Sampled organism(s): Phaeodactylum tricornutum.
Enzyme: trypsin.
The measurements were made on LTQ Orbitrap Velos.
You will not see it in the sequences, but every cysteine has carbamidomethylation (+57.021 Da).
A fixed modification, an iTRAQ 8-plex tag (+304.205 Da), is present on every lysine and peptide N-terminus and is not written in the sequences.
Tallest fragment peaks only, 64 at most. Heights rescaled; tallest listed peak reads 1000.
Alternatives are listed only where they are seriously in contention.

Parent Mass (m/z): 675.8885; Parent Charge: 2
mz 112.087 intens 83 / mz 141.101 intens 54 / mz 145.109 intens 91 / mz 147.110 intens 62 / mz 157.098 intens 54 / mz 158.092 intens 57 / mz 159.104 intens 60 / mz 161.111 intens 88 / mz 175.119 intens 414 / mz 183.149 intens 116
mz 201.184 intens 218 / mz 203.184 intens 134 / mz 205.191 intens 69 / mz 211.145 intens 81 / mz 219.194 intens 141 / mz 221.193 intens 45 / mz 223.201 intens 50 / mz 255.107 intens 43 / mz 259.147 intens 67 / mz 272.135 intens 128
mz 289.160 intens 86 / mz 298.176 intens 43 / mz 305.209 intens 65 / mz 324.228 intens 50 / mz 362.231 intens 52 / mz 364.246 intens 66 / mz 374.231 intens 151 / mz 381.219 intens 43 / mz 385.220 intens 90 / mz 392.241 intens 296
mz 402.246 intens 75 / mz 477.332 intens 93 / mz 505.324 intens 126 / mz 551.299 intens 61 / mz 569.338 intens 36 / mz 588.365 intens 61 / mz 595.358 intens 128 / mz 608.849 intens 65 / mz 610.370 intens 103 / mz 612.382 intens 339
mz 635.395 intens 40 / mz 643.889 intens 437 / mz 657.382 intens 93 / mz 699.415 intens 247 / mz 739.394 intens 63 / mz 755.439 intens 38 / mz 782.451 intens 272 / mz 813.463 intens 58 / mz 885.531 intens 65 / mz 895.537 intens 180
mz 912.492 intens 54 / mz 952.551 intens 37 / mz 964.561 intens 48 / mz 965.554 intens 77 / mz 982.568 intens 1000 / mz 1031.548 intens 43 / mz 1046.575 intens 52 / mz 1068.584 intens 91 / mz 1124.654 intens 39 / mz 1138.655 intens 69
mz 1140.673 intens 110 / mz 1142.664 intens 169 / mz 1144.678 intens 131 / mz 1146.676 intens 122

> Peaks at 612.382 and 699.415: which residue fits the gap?
A gap of 87.033 fits serine (S), residue mass 87.032.

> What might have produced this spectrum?
* SLM(+15.99)SPILNR (secure)

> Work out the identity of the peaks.
175.119 = y1, 289.160 = y2, 402.246 = y3, 612.382 = y5, 699.415 = y6, 392.241 = b1, 505.324 = b2, 739.394 = b4, 158.092 = y1-NH3, 272.135 = y2-NH3, 385.220 = y3-NH3, 595.358 = y5-NH3, 298.176 = y5-NH3++, 782.451 = y7-CH4SO, 895.537 = y8-CH4SO, 588.365 = b3-CH4SO, 885.531 = b6-CH4SO, 364.246 = a1, 477.332 = a2, 643.889 = precursor-CH4SO++, 324.228 = internal PIL, 112.087 = R-NH3 immonium

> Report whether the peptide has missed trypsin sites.
Count: 0.